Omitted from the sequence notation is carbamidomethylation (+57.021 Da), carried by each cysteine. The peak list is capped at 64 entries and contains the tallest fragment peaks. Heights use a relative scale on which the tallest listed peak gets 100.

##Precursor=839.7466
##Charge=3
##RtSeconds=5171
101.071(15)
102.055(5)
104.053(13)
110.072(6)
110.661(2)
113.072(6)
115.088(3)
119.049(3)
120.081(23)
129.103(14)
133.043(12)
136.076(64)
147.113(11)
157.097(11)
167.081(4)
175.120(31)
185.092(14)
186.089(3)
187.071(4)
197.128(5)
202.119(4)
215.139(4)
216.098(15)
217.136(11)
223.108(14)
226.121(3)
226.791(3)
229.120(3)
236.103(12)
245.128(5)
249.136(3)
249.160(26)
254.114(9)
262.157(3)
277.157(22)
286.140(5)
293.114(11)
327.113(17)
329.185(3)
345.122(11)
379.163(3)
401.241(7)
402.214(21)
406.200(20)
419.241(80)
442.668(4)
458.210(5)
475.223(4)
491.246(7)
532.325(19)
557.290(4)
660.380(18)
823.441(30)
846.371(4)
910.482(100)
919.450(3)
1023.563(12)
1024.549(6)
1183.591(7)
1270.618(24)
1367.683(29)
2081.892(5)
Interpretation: IYELSQVEGMPSCISYQIPFR
Probability correct: 99%
Modified residues: only the fixed ones; Theoretical neutral mass: 2516.2080 Da; Mass error: +4.0 ppm; Matched intensity: 82%; Stretches of unproven order: I1-Y2, L4-M10, P19-F20
Fragment ions:
ion	m/z
y_7	910.482
y_3	419.241
imm Y	136.076
y_1	175.120
y_6	823.441
y_11	1367.683
a_2	249.160
y_10	1270.618
imm F	120.081
b_2	277.157
y_3-NH3	402.214
b_3	406.200
y_4	532.325
y_5	660.380
internal PSC-H2O	327.113
imm Q	101.071
internal SQ	216.098
internal PS	185.092
imm M	104.053
y_8	1023.563
imm C(cam)	133.043
internal PS-CO	157.097
internal PF-CO	217.136
internal PSC	345.122
internal YE	293.114
y_9	1183.591
internal PF	245.128
internal PSCI	458.210
internal VEG	286.140
imm E	102.055
internal EG	187.071
internal PS-H2O	167.081
internal SYQ	379.163
internal VE	229.120
internal LSQ	329.185

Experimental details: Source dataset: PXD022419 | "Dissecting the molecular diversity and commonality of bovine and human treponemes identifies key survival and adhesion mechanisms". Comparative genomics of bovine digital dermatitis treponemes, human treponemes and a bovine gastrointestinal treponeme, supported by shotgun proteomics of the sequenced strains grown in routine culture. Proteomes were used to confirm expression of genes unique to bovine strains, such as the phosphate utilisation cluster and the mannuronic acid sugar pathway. Sample details: organism: Treponema sp. T19; material: cell pellet. Enzyme: trypsin. The mass spectrometer used for acquisition was Q Exactive.